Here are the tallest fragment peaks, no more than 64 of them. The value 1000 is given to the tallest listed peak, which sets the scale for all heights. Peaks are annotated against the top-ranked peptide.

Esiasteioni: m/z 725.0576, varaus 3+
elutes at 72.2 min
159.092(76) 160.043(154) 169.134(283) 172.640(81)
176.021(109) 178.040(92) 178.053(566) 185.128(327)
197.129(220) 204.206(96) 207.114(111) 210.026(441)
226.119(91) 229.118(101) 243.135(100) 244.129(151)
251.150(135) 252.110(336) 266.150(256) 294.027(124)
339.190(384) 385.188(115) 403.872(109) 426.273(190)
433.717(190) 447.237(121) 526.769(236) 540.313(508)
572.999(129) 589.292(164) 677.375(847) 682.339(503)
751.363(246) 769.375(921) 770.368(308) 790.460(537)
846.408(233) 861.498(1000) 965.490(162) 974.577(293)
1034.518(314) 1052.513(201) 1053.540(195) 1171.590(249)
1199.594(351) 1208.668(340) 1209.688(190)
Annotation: y1 185.13; y3 426.27; y4 540.31; y5 677.38; y5++ 339.19; y6 790.46; y7 861.50; y8 974.58; y10 1208.67; b6 682.34; b7 769.38; b7++ 385.19; b8++ 433.72; b9 965.49; b10 1052.51; b10++ 526.77; b11 1199.59; b7-H2O 751.36; b10-H2O 1034.52; int. PV-CO 169.13; int. PV 197.13; int. ID 229.12; int. LH 251.15; int. HN 252.11
Candidates:
1) SR[+10.0083]EAIDSPVSFLALHNQIR[+10.0083], 99%
Mods: a heavy SILAC label on R2 and a heavy SILAC label on R19 | Mass error: -2.1 ppm | Bond coverage: 12 of 18 | Organism: Homo sapiens | Measured neutral mass: 2172.151 Da

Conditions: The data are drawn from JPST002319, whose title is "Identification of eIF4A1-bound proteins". Taxonomy: Homo sapiens. Recorded for this sample: strain: HEK293; material: cells; extract: streptavidin pulldown; silac mix: light naive cells vs heavy SBP-tagged eIF4A1-expressing cells. Proteolytic enzyme: trypsin. MS/MS acquired on Q Exactive.